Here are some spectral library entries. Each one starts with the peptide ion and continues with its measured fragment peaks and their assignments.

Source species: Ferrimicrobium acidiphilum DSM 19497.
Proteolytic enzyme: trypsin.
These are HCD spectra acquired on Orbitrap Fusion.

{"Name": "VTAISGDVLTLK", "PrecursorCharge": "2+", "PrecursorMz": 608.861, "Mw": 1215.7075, "mass": [832.479,1016.599,254.150,945.562,745.447,183.113,173.128,201.123,272.161,1117.647,361.245,157.133,357.250,718.360,573.398,653.841,128.107,474.329,775.396,555.278,789.398,173.092,936.481,668.363,147.113,599.857,814.468,688.426,473.284,573.289,385.245,632.317,185.128,260.197,286.176,676.324,757.409,686.373,1127.629,130.086], "rel_int": [100,62,42,35,24,22,20,19,11,11,10,10,8,7,7,7,6,5,5,5,5,4,4,4,4,4,4,3,3,3,3,3,3,3,3,3,3,2,2,2], "label": ["y8","y10","b3-H2O","y9","y7","b2-H2O","a2","b2","b3","y11","y3","internal AI-CO","a4","","y5","","","y4","","","","internal TA","","","y1","prec-H2O++","y8-H2O","y6","y9++","","b4","","internal AI","y2","internal TAI","","","","","y1-NH3"]}
Chance of being right: 99%

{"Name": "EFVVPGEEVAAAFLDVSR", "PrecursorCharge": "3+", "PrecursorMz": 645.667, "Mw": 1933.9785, "mass": [173.398,736.399,949.515,730.872,878.474,807.438,244.166,413.167,476.247,589.332,714.410,358.174,376.189,887.418,512.236,827.487,654.312,296.198,583.276,725.344,496.310,277.118,361.222,284.125,249.124,670.449,987.527,201.123,739.330,375.478,260.232,475.255,211.734,236.459,153.860,153.768], "rel_int": [100,53,44,40,39,39,33,28,26,25,20,20,19,18,17,16,16,15,14,13,12,11,11,11,11,10,10,9,9,9,8,8,8,7,6,6], "label": ["","y6","y9","y14++","y8","y7","","internal PGEE","y4","y5","","b3-H2O","b3","b8","internal PGEEV","","","internal VVP","internal PGEEVA","","","b2","y3","internal PGE","a2","","","","","","","b4","","","",""]}
Chance of being right: 99%

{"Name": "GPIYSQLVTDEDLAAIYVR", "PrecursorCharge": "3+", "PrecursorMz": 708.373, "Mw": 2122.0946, "mass": [692.412,621.375,1318.622,550.337,858.474,437.252,920.520,759.410,461.152,1265.635,925.484,805.498,1049.560,959.530,716.346,741.401,646.317,1040.591,1920.357,311.976,175.514], "rel_int": [100,85,75,48,38,28,27,20,19,18,17,17,13,11,10,10,9,9,9,7,7], "label": ["y6","y5","b12","y4","b8","y3","y8","b7","internal TDED","y11","","y7","y9","b9","","b7-H2O","b6","","","",""]}
Chance of being right: 99%

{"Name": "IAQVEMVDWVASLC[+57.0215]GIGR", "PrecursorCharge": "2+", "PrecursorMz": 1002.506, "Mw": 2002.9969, "mass": [1233.607,833.433,1592.759,1332.678,1118.578,932.500,1463.715,313.188,762.397,173.381,1691.830,1574.766,672.343,232.140,562.279,1111.093,1110.846,541.301,402.247,229.119,771.417,959.167,328.184,1143.351,1438.736,360.158,1360.593,1170.608,412.255,675.366,262.152,1139.099,201.124,266.561,309.688], "rel_int": [100,71,57,53,49,44,42,34,28,23,20,14,13,12,12,10,10,10,10,10,9,9,9,9,9,9,8,8,7,7,7,7,7,7,6], "label": ["y11","y8","y14","y12","y10","y9","y13","b3","y7","","y15","y14-H2O","b6","y2","y5","","","b5","y4","internal VE","b7","","","","","internal VEM","","","b4","y6","","","internal SL","",""]}
Chance of being right: 99%